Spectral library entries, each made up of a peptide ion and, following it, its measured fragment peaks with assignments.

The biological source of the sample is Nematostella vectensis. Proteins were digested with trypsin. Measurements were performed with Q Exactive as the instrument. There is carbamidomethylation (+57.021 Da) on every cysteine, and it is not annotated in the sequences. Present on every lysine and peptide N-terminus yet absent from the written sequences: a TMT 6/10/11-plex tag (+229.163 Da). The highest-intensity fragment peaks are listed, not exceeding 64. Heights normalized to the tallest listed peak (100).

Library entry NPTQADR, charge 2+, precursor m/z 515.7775
101.071	6	imm(Q)
112.087	17	imm(R-NH3)
113.071	3	?
115.086	7	?
116.070	11	?
157.108	5	y1-H2O
158.055	3	?
158.092	18	y1-NH3
171.112	2	?
175.118	100	y1
176.159	8	?
188.159	5	?
210.024	7	?
212.102	2	?
226.117	3	?
230.169	41	tag ion
255.108	3	?
262.654	11	?
267.155	2	?
273.118	8	y2-NH3
273.211	5	?
285.166	5	?
286.150	11	?
290.145	2	y2
301.206	10	?
303.176	97	?
309.154	3	int PTQ-H2O
316.217	13	a1
326.683	4	?
327.165	3	int PTQ
344.155	3	y3-NH3
344.212	38	b1
361.181	2	y3
394.215	4	?
398.202	2	int PTQA
485.253	4	?
489.239	2	y4
493.762	4	?
496.306	2	?
513.228	5	int PTQAD
524.300	4	b3-H2O
542.311	10	b3
585.316	4	?
590.288	2	y5
613.232	5	?
642.375	3	a4
652.358	3	b4-H2O
656.274	10	?
670.312	4	y6-NH3
670.369	11	b4
687.339	30	y6
702.453	2	?
719.310	5	?
728.258	56	?
741.406	5	b5
801.382	7	?
855.396	6	?
856.436	17	b6
858.286	3	?
872.418	13	?
873.301	10	?
873.413	61	?
944.421	3	?
1012.533	5	?
Match confidence: high, 99%